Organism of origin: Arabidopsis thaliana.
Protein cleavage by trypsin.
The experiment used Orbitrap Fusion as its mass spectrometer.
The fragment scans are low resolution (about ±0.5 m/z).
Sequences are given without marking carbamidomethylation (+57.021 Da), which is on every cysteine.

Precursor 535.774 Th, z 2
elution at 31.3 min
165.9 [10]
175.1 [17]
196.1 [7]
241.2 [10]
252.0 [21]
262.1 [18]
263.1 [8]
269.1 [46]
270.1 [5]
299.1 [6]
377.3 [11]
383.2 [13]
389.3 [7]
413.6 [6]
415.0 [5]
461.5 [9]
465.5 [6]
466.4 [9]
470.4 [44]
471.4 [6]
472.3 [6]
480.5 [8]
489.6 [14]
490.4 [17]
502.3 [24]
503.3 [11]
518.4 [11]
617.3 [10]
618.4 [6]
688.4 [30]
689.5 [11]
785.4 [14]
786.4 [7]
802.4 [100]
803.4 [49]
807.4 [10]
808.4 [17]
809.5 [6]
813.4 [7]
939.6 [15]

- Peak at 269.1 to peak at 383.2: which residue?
  The difference is 114.1, which corresponds to asparagine (N), residue mass 114.0.

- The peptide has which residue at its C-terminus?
  R = arginine.

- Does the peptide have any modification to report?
  No, there is none to report.

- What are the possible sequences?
  * MHNADITLR (99%)

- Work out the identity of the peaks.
  175.1: y1, 241.2: a2, 252.0: b2-NH3 or y4²⁺, 269.1: b2, 383.2: b3, 389.3: y3, 461.5: y8-H2O²⁺, 470.4: y8²⁺, 502.3: y4, 503.3: y4 isotope, 617.3: y5, 688.4: y6, 689.5: y6 isotope, 785.4: y7-NH3, 786.4: y7-NH3 isotope, 802.4: y7, 803.4: y7 isotope, 939.6: y8

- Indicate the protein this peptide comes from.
  Developmentally-regulated G-protein 3 (DRG3, Q9SVA6), residues 215 to 223.